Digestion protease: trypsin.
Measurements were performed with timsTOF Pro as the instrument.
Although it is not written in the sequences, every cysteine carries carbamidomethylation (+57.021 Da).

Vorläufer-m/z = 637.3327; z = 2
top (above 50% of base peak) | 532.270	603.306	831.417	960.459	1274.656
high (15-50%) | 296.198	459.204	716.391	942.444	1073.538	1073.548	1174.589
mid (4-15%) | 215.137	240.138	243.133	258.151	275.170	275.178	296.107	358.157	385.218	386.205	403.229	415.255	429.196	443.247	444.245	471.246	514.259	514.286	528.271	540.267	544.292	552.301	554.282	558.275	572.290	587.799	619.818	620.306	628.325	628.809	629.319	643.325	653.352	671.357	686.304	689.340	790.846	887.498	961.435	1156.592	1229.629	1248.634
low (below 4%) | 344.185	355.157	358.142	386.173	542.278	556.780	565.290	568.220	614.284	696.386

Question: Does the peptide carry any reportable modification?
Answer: No, none to report.

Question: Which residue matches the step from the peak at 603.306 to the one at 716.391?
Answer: The interval measures 113.085 and matches leucine or isoleucine (L/I), residue mass 113.084.

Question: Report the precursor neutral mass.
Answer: With 1.00728 as the proton mass, (m/z − 1.00728) × 2 = 1272.651 Da.

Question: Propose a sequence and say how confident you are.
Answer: VTLEDLAEQQK (secure, 99%)

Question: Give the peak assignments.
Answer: 275.170 (y2), 403.229 (y3), 532.270 (y4), 603.306 (y5), 716.391 (y6), 831.417 (y7), 960.459 (y8), 1073.548 (y9), 1174.589 (y10), 587.799 (y10^2), 443.247 (b4), 558.275 (b5), 671.357 (b6), 385.218 (y3-H2O), 386.205 (y3-NH3), 514.259 (y4-H2O), 942.444 (y8-H2O), 528.271 (y9-H2O^2), 296.198 (b3-H2O), 540.267 (b5-H2O), 653.352 (b6-H2O), 415.255 (a4), 628.325 (parent-H2O^2), 215.137 (int(TL)), 243.133 (int(LE)), 358.157 (int(LED)), 429.196 (int(EDLA)), 459.204 (int(TLED)), 471.246 (int(LEDL))

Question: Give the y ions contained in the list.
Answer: y2, y3, y4, y5, y6, y7, y8, y9 and y10.

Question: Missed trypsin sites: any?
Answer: No missed sites.